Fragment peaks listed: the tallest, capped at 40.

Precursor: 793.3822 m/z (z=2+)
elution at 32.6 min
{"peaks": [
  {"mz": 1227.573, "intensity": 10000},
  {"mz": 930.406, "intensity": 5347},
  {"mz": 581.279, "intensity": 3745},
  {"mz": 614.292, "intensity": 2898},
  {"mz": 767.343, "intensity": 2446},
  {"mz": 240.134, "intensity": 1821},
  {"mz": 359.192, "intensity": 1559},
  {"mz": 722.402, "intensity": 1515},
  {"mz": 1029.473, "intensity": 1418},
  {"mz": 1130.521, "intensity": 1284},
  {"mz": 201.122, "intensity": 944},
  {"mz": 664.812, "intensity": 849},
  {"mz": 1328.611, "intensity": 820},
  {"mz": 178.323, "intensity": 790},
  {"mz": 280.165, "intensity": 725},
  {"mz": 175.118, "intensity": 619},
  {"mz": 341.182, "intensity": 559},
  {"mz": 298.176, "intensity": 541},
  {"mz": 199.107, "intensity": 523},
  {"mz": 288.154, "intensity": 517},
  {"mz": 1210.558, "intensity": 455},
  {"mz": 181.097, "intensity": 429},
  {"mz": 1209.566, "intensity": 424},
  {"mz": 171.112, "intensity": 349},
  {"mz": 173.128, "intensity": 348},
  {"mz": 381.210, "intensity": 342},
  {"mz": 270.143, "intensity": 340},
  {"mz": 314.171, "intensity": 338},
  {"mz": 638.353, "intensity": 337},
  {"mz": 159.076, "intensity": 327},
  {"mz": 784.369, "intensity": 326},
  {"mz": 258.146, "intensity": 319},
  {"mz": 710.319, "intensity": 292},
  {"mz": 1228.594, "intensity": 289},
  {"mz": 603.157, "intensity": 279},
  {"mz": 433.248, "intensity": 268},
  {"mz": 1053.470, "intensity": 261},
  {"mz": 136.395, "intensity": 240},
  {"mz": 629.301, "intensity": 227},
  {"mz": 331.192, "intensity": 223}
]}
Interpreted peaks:
175.118 → y1
581.279 → y5
710.319 → y6
767.343 → y7
930.406 → y8
1029.473 → y9
1130.521 → y10
1227.573 → y11
614.292 → y11^2+
1328.611 → y12
664.812 → y12^2+
159.076 → b2
258.146 → b3
359.192 → b4
1209.566 → y11-H2O
1210.558 → y11-NH3
240.134 → b3-H2O
341.182 → b4-H2O
638.353 → b7-H2O
784.369 → prec-H2O^2+
171.112 → internal TP-CO
173.128 → internal VT-CO
181.097 → internal TP-H2O
199.107 → internal TP
201.122 → internal VT
270.143 → internal SVT-H2O
280.165 → internal VTP-H2O
288.154 → internal SVT
298.176 → internal VTP
Hits:
  ASVTPTVYGEPGHDR (prob. 0.99)
Modifications: none
Stretches of unproven order: A1-S2, P11-D14

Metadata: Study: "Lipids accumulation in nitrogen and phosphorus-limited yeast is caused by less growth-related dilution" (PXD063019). The study covers Yarrowia lipolytica and Rhodotorula toruloides. Experimental condition: strain: IFO0880; material: cells; method: label-free data-dependent acquisition, Orbitrap Fusion Lumos. Peptides were produced with trypsin as the protease. Spectra were acquired by HCD fragmentation.